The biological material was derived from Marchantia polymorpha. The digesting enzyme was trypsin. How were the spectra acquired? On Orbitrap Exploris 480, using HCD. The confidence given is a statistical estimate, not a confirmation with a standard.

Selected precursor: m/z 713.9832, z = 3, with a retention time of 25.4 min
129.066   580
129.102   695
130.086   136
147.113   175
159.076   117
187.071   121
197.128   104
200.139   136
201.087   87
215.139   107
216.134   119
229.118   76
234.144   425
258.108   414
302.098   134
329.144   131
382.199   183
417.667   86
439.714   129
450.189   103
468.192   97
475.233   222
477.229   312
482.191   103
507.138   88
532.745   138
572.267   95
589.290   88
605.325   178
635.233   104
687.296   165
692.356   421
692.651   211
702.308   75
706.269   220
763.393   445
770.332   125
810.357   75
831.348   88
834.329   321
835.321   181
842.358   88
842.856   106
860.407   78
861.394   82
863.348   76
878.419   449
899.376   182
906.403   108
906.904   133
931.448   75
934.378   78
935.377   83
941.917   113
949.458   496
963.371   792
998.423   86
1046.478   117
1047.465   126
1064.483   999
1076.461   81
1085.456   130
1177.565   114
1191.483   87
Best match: GAEAKDDM[Oxidation]EIDADASKNESK (0.99)
PTMs: oxidation on M8; Calculated mass: 2138.9274 Da; Error: +0.2 ppm; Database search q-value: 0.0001; Residues whose order the peaks leave open: G1-A2, N17-E18
Assigned peaks: b2 = 129.066; y1-H2O = 129.102; y1-NH3 = 130.086; y1 = 147.113; int AS = 159.076; int DA = 187.071; int AK = 200.139; int AE = 201.087; y2-H2O = 216.134; int ID = 229.118; y2 = 234.144; b3 = 258.108; int DAD = 302.098; b4 = 329.144; y7++ = 382.199; b8++ = 417.667; y8++ = 439.714; y9++ = 475.233; y4 = 477.229; b9++ = 482.191; int DDM[Oxidation]E = 507.138; y10++ = 532.745; b6 = 572.267; y11++ = 589.290; y5 = 605.325; b7 = 687.296; y6 = 692.356; parent-CH4SO+++ = 692.651; y7 = 763.393; b8-CH4SO = 770.332; y15-CH4SO++ = 810.357; b8 = 834.329; y15++ = 842.358; y15++ 13C = 842.856; y8-H2O = 860.407; y8-NH3 = 861.394; y8 = 878.419; b9-CH4SO = 899.376; y16++ = 906.403; y16++ 13C = 906.904; y9-H2O = 931.448; a9 = 935.377; y17++ = 941.917; y9 = 949.458; b9 = 963.371; y10-H2O = 1046.478; y10-NH3 = 1047.465; y10 = 1064.483; b10 = 1076.461; y11 = 1177.565; b11 = 1191.483